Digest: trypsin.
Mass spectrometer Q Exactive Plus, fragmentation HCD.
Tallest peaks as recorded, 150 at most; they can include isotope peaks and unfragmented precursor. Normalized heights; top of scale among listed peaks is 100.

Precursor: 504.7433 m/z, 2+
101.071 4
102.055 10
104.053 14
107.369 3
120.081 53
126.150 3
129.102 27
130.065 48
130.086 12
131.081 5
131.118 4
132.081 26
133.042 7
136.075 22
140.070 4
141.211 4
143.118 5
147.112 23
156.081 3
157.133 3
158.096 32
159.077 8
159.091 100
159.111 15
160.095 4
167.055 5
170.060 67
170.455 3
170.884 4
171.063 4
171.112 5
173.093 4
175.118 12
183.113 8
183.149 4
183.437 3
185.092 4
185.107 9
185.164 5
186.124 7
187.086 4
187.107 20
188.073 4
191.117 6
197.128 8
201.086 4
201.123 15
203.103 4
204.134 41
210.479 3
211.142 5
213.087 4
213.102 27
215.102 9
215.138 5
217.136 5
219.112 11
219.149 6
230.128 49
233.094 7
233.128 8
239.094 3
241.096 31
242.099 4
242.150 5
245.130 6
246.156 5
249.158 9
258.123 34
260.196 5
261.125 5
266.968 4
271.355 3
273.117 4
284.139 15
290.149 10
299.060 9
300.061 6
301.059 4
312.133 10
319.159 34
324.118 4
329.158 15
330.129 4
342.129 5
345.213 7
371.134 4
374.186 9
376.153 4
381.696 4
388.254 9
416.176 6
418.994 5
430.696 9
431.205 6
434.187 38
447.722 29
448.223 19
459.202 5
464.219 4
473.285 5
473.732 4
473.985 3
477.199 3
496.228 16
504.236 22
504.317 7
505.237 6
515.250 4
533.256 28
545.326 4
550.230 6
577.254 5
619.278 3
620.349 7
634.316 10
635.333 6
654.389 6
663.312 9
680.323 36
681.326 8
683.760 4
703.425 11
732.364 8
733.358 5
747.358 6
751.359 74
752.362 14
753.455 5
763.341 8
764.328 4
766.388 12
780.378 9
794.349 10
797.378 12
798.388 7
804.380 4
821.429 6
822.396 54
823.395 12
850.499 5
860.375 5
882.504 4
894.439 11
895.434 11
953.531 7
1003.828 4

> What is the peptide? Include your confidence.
{"WAAFVDDGK": 0.99}

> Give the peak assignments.
imm. F 120.08 | y1-H2O 129.10 | y1-NH3 130.09 | y1 147.11 | imm. W 159.09 | imm. W iso1 160.10 | y2-H2O 186.12 | y2-NH3 187.11 | int. AF-CO 191.12 | y2 204.13 | int. VD 215.10 | int. AF 219.11 | a2 230.13 | b2 258.12 | int. AAF 290.15 | y3 319.16 | b3 329.16 | int. VDD 330.13 | y4-H2O 416.18 | y4 434.19 | int. FVDD 477.20 | parent-NH3++ 496.23 | y5 533.26 | y6 680.32 | y6 iso1 681.33 | y7 751.36 | y7 iso1 752.36 | y8-H2O 804.38 | y8 822.40 | y8 iso1 823.40